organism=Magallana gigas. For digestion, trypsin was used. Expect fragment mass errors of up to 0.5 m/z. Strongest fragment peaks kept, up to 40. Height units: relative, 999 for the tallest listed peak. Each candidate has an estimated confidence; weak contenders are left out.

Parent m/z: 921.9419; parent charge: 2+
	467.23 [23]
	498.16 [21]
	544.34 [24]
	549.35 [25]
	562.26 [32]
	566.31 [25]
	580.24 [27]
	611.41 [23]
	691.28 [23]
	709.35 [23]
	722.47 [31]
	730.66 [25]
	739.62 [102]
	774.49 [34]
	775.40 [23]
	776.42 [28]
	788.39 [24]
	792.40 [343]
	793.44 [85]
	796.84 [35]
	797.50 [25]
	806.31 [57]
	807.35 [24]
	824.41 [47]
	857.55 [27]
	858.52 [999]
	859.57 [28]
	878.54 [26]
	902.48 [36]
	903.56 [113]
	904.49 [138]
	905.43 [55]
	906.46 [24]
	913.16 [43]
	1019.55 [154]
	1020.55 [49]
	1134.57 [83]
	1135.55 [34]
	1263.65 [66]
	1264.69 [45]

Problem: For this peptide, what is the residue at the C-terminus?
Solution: Lysine (K)

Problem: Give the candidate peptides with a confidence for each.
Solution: SYDTLEDVKPEQGYAK (confidence 0.99)

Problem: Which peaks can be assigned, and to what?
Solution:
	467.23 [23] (b4)
	498.16 [21] (?)
	544.34 [24] (?)
	549.35 [25] (y5-NH3)
	562.26 [32] (b5-H2O)
	566.31 [25] (y5)
	580.24 [27] (b5)
	611.41 [23] (?)
	691.28 [23] (b6-H2O)
	709.35 [23] (b6)
	722.47 [31] (?)
	730.66 [25] (?)
	739.62 [102] (y13++)
	774.49 [34] (?)
	775.40 [23] (?)
	776.42 [28] (?)
	788.39 [24] (?)
	792.40 [343] (y7)
	793.44 [85] (y7 iso1)
	796.84 [35] (?)
	797.50 [25] (?)
	806.31 [57] (b7-H2O)
	807.35 [24] (?)
	824.41 [47] (b7)
	857.55 [27] (?)
	858.52 [999] (?)
	859.57 [28] (?)
	878.54 [26] (y15++)
	902.48 [36] (y8-H2O)
	903.56 [113] (y8-NH3)
	904.49 [138] (?)
	905.43 [55] (?)
	906.46 [24] (?)
	913.16 [43] (?)
	1019.55 [154] (y9)
	1020.55 [49] (y9 iso1)
	1134.57 [83] (y10)
	1135.55 [34] (y10 iso1)
	1263.65 [66] (y11)
	1264.69 [45] (y11 iso1)

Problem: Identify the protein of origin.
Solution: LIM domain and actin-binding protein 1 (CGI_10012729, K1QT91), residues 730 to 745.

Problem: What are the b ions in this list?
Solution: b4, b5, b6 and b7.